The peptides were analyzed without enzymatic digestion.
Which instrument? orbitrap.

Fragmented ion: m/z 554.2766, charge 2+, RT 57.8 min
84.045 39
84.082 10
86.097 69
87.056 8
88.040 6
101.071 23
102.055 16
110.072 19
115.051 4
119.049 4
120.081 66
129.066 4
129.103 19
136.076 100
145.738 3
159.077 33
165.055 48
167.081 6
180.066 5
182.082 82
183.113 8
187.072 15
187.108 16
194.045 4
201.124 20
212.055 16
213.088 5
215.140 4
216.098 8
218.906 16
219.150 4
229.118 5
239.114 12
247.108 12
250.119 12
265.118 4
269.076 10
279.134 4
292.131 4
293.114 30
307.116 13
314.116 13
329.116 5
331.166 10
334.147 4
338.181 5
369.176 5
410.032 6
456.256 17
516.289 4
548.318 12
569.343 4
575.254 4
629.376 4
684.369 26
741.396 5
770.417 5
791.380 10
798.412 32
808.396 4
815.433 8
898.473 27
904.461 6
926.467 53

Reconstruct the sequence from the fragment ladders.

Neutral mass 1106.539 Da (precursor m/z 554.2766, 2+).

b fragments, read from the N-terminus, starting with one proton (1.007):
b(n) 187.072: +186.065 = a gap (could be W, or A + D, or E + G, in either order)
b(n) 456.256: +269.184 = a gap (could be L/I + R, in either order)
b(n) 569.343: +113.087 = L/I
b(n) 684.369: +115.026 = D
b(n) 741.396: +57.027 = G
b(n) 798.412: +57.016 = G
b(n) 926.467: +128.055 = Q
Remainder from the last b ion to MH+ minus water: 163.07 = Y

Reading, N- to C-terminus: [gap 186.065][gap 269.184]LDGGQY (unresolved stretches are given as masses). L stands for leucine or isoleucine, which have the same mass.

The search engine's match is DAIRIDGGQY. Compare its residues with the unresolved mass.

Gap 186.065 -> DA (186.064)
Gap 269.184 -> IR (269.185)
Total: 1106.536 Da calculated, 1106.539 Da from the precursor.

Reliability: confident
Fragment matches:
182.082	y1
808.396	y7
187.072	b2
456.256	b4
569.343	b5
684.369	b6
741.396	b7
798.412	b8
926.467	b9
292.131	y2-H2O
293.114	y2-NH3
904.461	y8-NH3
88.040	a1
159.077	a2
770.417	a8
898.473	a9
87.056	internal GG-CO
115.051	internal GG
201.124	internal ID-CO
229.118	internal ID
84.045	Q-NH3 immonium
86.097	L/I immonium
101.071	Q immonium
136.076	Y immonium